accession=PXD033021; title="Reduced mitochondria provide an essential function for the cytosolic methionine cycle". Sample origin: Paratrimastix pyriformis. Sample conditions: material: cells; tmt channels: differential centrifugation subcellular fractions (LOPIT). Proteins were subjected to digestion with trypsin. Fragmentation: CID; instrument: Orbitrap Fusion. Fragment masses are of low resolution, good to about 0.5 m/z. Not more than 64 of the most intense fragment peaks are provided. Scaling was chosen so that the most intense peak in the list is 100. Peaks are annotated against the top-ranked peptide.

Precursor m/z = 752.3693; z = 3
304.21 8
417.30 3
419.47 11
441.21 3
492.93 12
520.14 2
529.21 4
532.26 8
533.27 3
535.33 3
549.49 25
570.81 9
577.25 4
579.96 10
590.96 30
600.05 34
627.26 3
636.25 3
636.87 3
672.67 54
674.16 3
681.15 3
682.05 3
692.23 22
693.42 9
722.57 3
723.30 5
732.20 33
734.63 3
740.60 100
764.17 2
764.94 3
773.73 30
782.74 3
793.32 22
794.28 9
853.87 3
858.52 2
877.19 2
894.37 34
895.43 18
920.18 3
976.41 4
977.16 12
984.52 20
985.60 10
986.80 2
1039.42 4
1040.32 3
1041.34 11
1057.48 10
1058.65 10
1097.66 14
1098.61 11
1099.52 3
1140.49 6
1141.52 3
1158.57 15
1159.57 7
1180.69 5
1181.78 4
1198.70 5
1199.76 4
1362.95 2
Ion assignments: 672.67 [b(9)-H2O(2+)] | 600.05 [b(8)(2+)] | 894.37 [y(7)] | 732.20 [b(10)(2+)] | 590.96 [b(8)-H2O(2+)] | 549.49 [b(7)(2+) or a(3)] | 793.32 [y(6)] | 692.23 [y(5)] | 984.52 [b(6)] | 895.43 [y(7) isotope] | 1158.57 [y(9)] | 1097.66 [b(7)] | 492.93 [b(6)(2+)] | 419.47 [b(5)(2+)] | 1098.61 [b(7) isotope] | 1041.34 [b(15)(2+)] | 1057.48 [y(8)] | 985.60 [b(6) isotope] | 579.96 [y(9)(2+)] | 693.42 [y(5) isotope] | 570.81 [y(9)-H2O(2+)] | 794.28 [y(6) isotope] | 532.26 [y(4)] | 304.21 [y(2)] | 1159.57 [y(9) isotope] | 1140.49 [y(9)-H2O] | 1198.70 [b(8)] | 1180.69 [b(8)-H2O] | 577.25 [b(3)] | 1199.76 [b(8) isotope] | 976.41 [b(14)(2+)] | 1181.78 [b(8)-H2O isotope] | 529.21 [y(8)(2+)] | 920.18 [b(13)(2+)] | 636.25 [y(10)(2+)] | 533.27 [y(4) isotope] | 417.30 [y(3)]
Sequences that fit:
1. [+229.1629]-FAEYPFITYTTC[+57.0215]DIER 99%
Modifications: a TMT 6/10/11-plex tag on the N-terminus and carbamidomethylation on C12
Precursor error: +1.8 ppm
Share of listed intensity explained: 69%
Cleavages seen: 12 of 15
Source protein: Narbonolide/10-deoxymethynolide synthase PikA1 (PAPYR_8948, A0ABQ8U9J5)
Location: 10834-10849
Taxon: Paratrimastix pyriformis
Neutral mass: 2254.086 Da
Residues whose order the peaks leave open: F1-E3, Y4-P5